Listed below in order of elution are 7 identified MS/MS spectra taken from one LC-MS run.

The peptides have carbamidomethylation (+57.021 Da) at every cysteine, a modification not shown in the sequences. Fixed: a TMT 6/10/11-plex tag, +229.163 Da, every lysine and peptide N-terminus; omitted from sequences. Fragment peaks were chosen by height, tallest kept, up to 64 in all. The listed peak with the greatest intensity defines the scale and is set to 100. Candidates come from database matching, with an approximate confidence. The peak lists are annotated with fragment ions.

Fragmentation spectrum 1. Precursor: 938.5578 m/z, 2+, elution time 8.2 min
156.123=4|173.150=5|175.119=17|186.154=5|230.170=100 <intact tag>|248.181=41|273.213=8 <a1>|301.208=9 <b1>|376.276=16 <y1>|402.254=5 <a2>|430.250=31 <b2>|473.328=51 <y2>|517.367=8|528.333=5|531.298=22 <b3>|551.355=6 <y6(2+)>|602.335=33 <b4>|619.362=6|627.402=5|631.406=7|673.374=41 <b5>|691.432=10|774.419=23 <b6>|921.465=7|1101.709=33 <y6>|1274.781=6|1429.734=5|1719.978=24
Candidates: {"AETAATPSSKPK isolated at M+1": "high, 99%"}
Modified residues: only the fixed ones; Observed mass: 1875.101 Da (M+1 peak)

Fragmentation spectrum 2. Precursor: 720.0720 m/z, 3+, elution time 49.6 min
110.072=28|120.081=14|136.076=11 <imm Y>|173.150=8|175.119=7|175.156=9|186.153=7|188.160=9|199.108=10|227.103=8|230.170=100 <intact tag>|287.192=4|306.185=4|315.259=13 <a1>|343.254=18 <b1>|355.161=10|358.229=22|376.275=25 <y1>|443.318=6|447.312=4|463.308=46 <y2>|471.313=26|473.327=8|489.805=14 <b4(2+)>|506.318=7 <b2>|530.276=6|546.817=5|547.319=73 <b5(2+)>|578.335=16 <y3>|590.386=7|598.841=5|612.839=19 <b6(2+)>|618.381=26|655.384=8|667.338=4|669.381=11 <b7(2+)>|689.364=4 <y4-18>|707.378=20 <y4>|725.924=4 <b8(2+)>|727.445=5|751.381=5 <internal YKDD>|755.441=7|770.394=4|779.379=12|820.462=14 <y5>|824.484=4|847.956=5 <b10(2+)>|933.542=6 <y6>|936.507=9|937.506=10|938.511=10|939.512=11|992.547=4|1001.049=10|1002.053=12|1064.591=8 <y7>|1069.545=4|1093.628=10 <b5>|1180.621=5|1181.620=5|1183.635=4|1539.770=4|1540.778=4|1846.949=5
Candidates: {"LYKDDMLLEDSK isolated at M+1": "high, 99%"}
Modified residues: only the fixed ones; Observed mass: 2157.194 Da (M+1 peak)

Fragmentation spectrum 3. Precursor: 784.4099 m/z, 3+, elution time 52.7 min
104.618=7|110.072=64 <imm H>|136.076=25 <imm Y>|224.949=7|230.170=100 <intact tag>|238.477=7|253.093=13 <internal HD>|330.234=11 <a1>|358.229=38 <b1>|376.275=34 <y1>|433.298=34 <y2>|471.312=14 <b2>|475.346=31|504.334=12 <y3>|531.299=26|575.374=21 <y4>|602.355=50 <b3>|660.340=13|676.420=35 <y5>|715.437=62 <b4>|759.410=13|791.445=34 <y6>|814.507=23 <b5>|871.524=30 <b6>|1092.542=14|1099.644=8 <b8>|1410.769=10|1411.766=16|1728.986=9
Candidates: {"QLMIVGIDCYHDTAAGK isolated at M+1": "high, 99%"}
Modified residues: only the fixed ones; Observed mass: 2350.208 Da (M+1 peak)

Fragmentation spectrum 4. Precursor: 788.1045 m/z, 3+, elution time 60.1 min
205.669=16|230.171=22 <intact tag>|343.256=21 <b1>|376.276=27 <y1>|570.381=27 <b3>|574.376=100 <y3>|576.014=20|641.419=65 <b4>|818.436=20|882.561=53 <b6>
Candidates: {"ILNALQGNEISTSTDPTK isolated at M+2": "fairly high, 90%"}
Modified residues: only the fixed ones; Observed mass: 2361.292 Da (M+2 peak)

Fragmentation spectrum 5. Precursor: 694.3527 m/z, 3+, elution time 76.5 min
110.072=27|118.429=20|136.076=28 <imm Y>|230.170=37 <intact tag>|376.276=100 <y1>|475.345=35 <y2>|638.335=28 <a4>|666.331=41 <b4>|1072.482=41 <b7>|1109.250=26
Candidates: {"GESYYQDMMTAVVK isolated at M+1": "fairly high, 90%"}
Modified residues: only the fixed ones; Observed mass: 2080.036 Da (M+1 peak)

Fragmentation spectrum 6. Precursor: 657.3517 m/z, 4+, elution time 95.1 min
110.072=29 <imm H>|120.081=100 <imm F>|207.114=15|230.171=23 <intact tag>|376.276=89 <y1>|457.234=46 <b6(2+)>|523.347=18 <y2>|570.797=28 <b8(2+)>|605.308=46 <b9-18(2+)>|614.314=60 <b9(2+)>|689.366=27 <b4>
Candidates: {"TQTEHSINSLLTASFENFK isolated at M+1": "fairly high, 90%"}
Modified residues: only the fixed ones; Observed mass: 2625.378 Da (M+1 peak)

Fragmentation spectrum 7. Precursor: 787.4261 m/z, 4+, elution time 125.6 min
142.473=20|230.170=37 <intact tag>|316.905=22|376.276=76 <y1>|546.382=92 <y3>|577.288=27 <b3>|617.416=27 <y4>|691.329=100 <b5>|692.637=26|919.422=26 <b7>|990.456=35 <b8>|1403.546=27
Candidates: {"TDMGGPMAPLSPEESISSVLSVIAGLK isolated at M+2": "fairly high, 90%"}
Modified residues: only the fixed ones; Observed mass: 3145.675 Da (M+2 peak)

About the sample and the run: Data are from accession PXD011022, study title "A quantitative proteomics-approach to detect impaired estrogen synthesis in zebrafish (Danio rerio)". Sample species: Danio rerio. Tissue homogenized in urea/thiourea/CHAPS/TEAB; TCEP reduction, iodoacetamide alkylation, overnight trypsin digestion; TMT-6plex labelling and pooling; nanoLC gradient 5–95% acetonitrile, data-dependent acquisition on Q Exactive. Experimental condition: material: testis; time: 21 days exposure. enzyme=trypsin. Recorded on Q Exactive.